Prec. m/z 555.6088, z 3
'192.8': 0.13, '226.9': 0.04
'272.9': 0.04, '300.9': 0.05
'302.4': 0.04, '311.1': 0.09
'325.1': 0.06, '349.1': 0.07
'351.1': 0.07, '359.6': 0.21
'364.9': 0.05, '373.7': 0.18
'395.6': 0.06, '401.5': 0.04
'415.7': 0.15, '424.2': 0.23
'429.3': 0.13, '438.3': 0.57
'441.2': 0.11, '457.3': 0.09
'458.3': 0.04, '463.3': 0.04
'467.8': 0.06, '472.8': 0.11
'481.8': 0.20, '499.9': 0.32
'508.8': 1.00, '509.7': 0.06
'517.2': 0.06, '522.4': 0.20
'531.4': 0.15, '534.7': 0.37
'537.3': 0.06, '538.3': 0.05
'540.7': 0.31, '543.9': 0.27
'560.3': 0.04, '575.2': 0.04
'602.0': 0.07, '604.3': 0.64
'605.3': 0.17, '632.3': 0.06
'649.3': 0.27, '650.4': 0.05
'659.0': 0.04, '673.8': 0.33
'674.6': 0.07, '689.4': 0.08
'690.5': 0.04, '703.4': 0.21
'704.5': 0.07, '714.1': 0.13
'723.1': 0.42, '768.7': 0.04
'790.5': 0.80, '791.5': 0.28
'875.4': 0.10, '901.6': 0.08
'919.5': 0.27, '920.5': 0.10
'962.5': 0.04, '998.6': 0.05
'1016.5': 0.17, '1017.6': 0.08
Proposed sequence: [+57.0215]-YKNWPESVYFFK - more likely than not
Explained peaks: 441.2 y3, 604.3 y4, 703.4 y5, 790.5 y6, 919.5 y7, 1016.5 y8, 508.8 y8^2, 602.0 y9^2, 659.0 y10^2, 723.1 y11^2, 349.1 b2, 463.3 b3, 649.3 b4, 373.7 b5^2, 875.4 b6, 438.3 b6^2, 962.5 b7, 481.8 b7^2, 531.4 b8^2, 424.2 y3-17, 998.6 y8-18, 499.9 y8-18^2, 714.1 y11-18^2, 632.3 b4-17, 429.3 b6-18^2, 472.8 b7-18^2, 522.4 b8-18^2, 605.3 y4 isotope, 650.4 b4 isotope, 704.5 y5 isotope, 791.5 y6 isotope, 920.5 y7 isotope, 1017.6 y8 isotope

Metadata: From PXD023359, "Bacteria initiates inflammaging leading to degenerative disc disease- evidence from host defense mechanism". The sample under study is from Homo sapiens. The sample: clinical group: normal disc. For digestion, trypsin was used. Note that the data were acquired on LTQ Orbitrap Velos with CID fragmentation. Fragments were measured at unit resolution, so match them within 0.5 m/z.